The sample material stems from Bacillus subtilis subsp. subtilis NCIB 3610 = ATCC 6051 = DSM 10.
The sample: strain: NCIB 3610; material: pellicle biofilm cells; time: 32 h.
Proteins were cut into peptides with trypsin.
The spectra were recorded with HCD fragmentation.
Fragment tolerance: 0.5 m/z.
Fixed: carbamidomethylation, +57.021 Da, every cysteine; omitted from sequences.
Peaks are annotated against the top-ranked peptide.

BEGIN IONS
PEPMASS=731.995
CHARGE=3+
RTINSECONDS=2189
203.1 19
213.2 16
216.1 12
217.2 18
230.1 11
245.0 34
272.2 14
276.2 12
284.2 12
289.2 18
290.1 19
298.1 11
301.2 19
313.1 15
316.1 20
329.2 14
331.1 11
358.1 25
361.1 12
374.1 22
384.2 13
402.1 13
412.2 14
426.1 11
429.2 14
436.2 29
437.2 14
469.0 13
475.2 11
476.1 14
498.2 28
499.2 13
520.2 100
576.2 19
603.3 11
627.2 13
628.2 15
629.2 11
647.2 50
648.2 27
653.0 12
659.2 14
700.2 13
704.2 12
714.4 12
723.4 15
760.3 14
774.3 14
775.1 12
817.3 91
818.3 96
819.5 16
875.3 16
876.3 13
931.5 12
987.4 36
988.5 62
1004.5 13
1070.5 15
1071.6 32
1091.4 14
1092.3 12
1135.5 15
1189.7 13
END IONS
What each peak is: 987.4 is y8-NH3 or y17-H2O++, 498.2 is y4, 290.1 is y2, 203.1 is b2, 875.3 is y7, 313.1 is b3-H2O, 628.2 is b6-H2O, 1091.4 is y9, 774.3 is y6, 627.2 is y5, 1004.5 is y8, 402.1 is b4, 384.2 is b4-H2O, 653.0 is y11++, 361.1 is y3, 1092.3 is y9 isotope, 331.1 is b3, 603.3 is y10++
Leading candidate: TTQADEIMVNSETFEHADR - firm, 99%
Modified residues: none; Calculated mass: 2192.9644 Da; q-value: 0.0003; Precursor neutral mass: 2192.963 Da; Stretches of unproven order: D5-M8, D18-R19